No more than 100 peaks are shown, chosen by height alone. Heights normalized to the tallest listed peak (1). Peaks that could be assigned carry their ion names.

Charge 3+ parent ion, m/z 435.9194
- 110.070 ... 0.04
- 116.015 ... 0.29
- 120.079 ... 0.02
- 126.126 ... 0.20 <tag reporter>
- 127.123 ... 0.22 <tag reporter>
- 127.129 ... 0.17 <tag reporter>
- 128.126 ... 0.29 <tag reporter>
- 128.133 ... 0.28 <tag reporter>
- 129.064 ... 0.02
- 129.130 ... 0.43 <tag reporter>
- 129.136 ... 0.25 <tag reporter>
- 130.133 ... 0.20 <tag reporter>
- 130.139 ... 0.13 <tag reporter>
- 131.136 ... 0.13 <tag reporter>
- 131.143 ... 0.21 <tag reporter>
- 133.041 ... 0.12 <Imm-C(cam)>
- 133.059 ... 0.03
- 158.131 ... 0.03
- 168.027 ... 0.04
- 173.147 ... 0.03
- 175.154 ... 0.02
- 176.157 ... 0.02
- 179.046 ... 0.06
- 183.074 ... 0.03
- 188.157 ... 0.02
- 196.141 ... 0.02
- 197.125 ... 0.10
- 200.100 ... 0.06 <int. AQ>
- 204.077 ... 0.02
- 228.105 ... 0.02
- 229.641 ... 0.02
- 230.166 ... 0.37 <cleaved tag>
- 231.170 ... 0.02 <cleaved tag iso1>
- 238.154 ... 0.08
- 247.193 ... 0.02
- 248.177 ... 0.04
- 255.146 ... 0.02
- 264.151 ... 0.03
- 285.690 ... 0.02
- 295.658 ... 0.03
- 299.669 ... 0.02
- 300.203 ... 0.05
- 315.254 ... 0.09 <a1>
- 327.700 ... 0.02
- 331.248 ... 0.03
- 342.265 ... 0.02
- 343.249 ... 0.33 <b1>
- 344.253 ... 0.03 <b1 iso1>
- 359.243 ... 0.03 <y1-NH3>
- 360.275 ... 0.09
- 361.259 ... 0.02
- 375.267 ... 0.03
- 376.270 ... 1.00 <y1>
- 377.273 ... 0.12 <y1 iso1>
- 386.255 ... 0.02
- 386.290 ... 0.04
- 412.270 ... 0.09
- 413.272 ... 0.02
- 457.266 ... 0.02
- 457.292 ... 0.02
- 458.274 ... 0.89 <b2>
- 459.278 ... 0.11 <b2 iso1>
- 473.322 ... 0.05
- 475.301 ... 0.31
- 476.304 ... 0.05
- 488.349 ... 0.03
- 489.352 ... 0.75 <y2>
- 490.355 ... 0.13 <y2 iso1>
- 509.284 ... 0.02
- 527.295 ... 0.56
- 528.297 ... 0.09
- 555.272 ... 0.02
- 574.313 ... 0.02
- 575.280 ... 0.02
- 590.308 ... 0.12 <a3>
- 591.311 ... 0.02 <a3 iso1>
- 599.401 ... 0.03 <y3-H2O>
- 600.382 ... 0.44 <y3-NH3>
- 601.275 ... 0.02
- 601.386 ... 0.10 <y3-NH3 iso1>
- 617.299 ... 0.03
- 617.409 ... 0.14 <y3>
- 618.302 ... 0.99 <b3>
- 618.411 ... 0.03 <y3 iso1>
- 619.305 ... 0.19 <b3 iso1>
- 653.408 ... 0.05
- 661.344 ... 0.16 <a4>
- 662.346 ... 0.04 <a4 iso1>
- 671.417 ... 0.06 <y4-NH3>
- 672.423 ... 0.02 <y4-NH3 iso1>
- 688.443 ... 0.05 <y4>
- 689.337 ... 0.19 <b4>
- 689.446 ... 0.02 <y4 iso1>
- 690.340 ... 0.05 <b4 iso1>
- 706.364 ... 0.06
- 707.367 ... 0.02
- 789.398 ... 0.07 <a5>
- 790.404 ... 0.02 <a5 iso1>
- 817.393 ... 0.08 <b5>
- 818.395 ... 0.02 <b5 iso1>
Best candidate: [+229.1629]-LDC[+57.0215]AQLK[+229.1629]
Est. probability: 99%
Modified residues: a TMT 6/10/11-plex tag on the N-terminus, carbamidomethylation on C3 and a TMT 6/10/11-plex tag on K7 | Calculated monoisotopic mass: 1304.7528 Da | Mass error: -12.6 ppm | Share of listed intensity explained: 76% | Bonds covered: 6 of 6 | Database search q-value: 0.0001 | Source protein: 2',3'-cyclic-nucleotide 3'-phosphodiesterase (Cnp, P16330) | Residues: 155-161 | Order not fixed by the main ion series: none

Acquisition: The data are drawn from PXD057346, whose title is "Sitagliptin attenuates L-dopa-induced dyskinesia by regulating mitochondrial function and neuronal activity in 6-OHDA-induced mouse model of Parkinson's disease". This one is from Mus musculus. Experimental condition: run type: fraction series; material: striatum; mixed conditions: vehicle + L-dopa and sitagliptin + L-dopa; fraction: fraction 01. Proteins were subjected to digestion with trypsin. Acquisition: HCD on Orbitrap Exploris 240.